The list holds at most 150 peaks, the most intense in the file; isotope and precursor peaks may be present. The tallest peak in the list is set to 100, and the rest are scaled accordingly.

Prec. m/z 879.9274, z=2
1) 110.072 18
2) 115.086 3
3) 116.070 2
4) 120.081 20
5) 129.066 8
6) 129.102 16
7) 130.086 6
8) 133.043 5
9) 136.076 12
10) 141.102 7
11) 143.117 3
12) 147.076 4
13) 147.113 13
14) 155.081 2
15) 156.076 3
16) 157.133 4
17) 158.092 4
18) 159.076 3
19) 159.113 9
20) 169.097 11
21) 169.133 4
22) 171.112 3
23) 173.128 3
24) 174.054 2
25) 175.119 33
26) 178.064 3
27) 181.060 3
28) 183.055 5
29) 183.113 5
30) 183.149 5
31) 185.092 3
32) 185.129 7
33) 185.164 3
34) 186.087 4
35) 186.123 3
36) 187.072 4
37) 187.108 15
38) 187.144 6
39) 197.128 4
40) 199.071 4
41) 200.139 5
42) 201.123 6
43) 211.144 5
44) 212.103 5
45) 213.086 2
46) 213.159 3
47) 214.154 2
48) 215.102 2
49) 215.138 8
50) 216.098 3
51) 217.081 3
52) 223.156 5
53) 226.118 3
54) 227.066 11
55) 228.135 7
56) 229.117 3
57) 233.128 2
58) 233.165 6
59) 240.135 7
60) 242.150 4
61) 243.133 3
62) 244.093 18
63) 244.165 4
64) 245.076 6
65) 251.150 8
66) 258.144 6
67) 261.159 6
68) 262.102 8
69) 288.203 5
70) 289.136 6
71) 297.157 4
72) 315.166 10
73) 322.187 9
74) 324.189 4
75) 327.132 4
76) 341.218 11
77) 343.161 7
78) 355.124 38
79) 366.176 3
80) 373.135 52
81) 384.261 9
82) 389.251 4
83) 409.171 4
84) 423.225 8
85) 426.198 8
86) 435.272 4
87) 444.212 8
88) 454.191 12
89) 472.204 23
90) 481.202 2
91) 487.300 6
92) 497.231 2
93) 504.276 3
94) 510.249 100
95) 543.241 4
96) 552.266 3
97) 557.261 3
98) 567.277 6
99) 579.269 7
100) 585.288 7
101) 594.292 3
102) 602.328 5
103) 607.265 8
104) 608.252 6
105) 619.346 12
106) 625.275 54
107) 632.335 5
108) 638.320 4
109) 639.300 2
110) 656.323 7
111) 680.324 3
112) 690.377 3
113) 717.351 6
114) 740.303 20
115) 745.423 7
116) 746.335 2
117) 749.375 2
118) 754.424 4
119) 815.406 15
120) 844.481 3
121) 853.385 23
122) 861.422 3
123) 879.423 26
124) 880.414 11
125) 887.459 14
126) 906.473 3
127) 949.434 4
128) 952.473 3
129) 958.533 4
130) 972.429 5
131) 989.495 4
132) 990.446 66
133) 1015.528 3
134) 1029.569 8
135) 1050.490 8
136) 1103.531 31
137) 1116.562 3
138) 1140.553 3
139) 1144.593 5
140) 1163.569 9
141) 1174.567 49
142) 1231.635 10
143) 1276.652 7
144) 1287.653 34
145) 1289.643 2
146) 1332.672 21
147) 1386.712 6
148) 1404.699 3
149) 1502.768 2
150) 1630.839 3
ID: EDQVIALHIDN[Deamidated]GFMR, probability 99%
Mods: deamidation on N11 | Molecular formula: C76H119N21O25S | Error: -0.2 ppm | Bonds covered: 12 of 14 | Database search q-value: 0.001 | Measured neutral mass: 1757.840 Da
Ion assignments: 110.07 is imm. H; 120.08 is imm. F; 157.13 is int. IA-CO; 158.09 is y1-NH3; 175.12 is y1; 185.13 is int. IA; 185.16 is int. VI-CO; 200.14 is int. QV-CO; 201.12 is int. ID-CO; 213.16 is int. VI; 216.10 is int. DQ-CO; 217.08 is a2; 223.16 is int. LH-CO; 227.07 is b2-H2O; 228.14 is int. QV; 229.12 is int. ID; 244.09 is int. DQ; 245.08 is b2; 251.15 is int. LH; 289.14 is y2-NH3; 322.19 is int. ALH; 341.22 is int. QVI; 343.16 is int. DQV; 355.12 is b3-H2O; 366.18 is int. HID; 373.14 is b3; 435.27 is int. IALH; 444.21 is a4; 454.19 is b4-H2O; 472.20 is b4; 481.20 is int. HIDN[Deamidated]; 510.25 is y4; 552.27 is y9++; 567.28 is b5-H2O; 579.27 is y10-NH3++; 585.29 is b5; 608.25 is y5-NH3; 625.28 is y5; 638.32 is b6-H2O; 639.30 is b6-NH3; 656.32 is b6; 740.30 is y6; 749.38 is y13-NH3++; 815.41 is y14++; 853.39 is y7; 906.47 is b8; 972.43 is y8-H2O; 990.45 is y8; 1103.53 is y9; 1116.56 is b10-H2O; 1174.57 is y10; 1287.65 is y11; 1386.71 is y12

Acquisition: Organisms in this study: Spodoptera frugiperda and Trichoplusia ni. Sample conditions: strain: Sf21; material: cells; extract: tryptic peptides, high pH reversed-phase prefractionated; method: MaxQuant Andromeda peak list, HCD FTMS. Enzyme: trypsin. The peak lists were processed by MaxQuant, which moves fragments of known charge to their 1+ m/z.